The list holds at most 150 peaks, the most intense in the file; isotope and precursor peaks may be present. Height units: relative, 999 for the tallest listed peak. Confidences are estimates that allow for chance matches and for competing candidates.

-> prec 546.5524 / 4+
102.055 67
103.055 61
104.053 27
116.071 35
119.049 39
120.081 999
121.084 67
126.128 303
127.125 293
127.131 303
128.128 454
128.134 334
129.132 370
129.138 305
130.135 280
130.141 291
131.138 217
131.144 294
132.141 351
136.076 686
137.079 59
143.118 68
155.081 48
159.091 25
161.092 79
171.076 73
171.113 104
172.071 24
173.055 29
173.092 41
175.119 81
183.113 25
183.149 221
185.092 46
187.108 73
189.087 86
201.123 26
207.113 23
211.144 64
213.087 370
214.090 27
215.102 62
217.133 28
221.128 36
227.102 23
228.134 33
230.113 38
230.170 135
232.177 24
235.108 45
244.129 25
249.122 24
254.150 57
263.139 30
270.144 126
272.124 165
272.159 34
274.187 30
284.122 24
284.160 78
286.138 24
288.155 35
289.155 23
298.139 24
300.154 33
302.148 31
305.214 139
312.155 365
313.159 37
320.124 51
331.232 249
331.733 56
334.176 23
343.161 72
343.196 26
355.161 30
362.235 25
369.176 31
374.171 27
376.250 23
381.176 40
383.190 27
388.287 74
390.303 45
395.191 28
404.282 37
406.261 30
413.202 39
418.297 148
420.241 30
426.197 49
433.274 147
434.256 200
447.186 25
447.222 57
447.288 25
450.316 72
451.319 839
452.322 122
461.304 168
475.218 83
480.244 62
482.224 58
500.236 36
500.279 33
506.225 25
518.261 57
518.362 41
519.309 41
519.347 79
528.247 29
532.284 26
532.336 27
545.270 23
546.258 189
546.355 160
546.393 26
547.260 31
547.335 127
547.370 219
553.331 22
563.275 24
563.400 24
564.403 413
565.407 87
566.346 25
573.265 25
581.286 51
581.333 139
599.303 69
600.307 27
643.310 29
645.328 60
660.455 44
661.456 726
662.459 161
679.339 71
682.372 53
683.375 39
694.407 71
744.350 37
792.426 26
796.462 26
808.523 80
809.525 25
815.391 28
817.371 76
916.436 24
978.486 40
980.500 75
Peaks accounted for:
m/z 451.319: y1
m/z 564.403: y2
m/z 661.456: y3
m/z 331.232: y3 2+
m/z 808.523: y4
m/z 189.087: b2
m/z 288.155: b3
m/z 500.236: b5
m/z 599.303: b6
m/z 546.393: y2-H2O
m/z 171.076: b2-H2O
m/z 270.144: b3-H2O
m/z 482.224: b5-H2O
m/z 581.286: b6-H2O
m/z 744.350: b7-H2O
m/z 815.391: b8-H2O
m/z 161.092: a2
m/z 143.118: internal AV-CO
m/z 155.081: internal AT-H2O
m/z 171.113: internal AV
m/z 173.055: internal GD
m/z 173.092: internal AT
m/z 183.149: internal PL-CO
m/z 185.092: internal PD-CO
m/z 187.108: internal SV
m/z 207.113: internal YA-CO
m/z 211.144: internal PL
m/z 213.087: internal PD
m/z 215.102: internal DV
m/z 221.128: internal TF-CO
m/z 228.134: internal AVG
m/z 235.108: internal YA
m/z 249.122: internal TF
m/z 254.150: internal VAT-H2O
m/z 263.139: internal VY
m/z 272.124: internal VGD
m/z 272.159: internal VAT
m/z 284.160: internal SVP
m/z 286.138: internal DVA
m/z 312.155: internal VPD
m/z 334.176: internal VYA
m/z 343.161: internal AVGD
m/z 475.218: internal PDVY
m/z 546.258: internal PDVYA
m/z 645.328: internal PDVYAV
m/z 120.081: immonium F
m/z 136.076: immonium Y
m/z 305.214: intact tag
m/z 126.128: tag reporter
m/z 127.125: tag reporter
m/z 127.131: tag reporter
m/z 128.128: tag reporter
m/z 128.134: tag reporter
m/z 129.132: tag reporter
m/z 129.138: tag reporter
m/z 130.135: tag reporter
m/z 130.141: tag reporter
m/z 131.138: tag reporter
m/z 131.144: tag reporter
m/z 132.141: tag reporter
m/z 121.084: immonium F M+1
m/z 137.079: immonium Y M+1
m/z 214.090: internal PD M+1
m/z 313.159: internal VPD M+1
m/z 331.733: y3 2+ M+1
m/z 452.322: y1 M+1
m/z 547.260: internal PDVYA M+1
m/z 565.407: y2 M+1
m/z 600.307: b6 M+1
m/z 662.459: y3 M+1
m/z 809.525: y4 M+1
ID: TSVPDVYAVGDVATFPLK[+304.2071], fairly confident, 90%
Modified residues: a TMTpro tag on K18
Formula: C95[13C]7H160N20[15N]2O30
Theoretical neutral mass: 2182.1846 Da
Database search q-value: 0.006

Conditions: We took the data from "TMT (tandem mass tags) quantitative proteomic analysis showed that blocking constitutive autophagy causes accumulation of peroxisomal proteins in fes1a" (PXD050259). The sample was taken from Arabidopsis thaliana. Sample details: material: seedlings; medium: MS solid medium. The enzyme used for digestion was trypsin. Spectra were acquired by HCD fragmentation; the instrument was Q Exactive HF.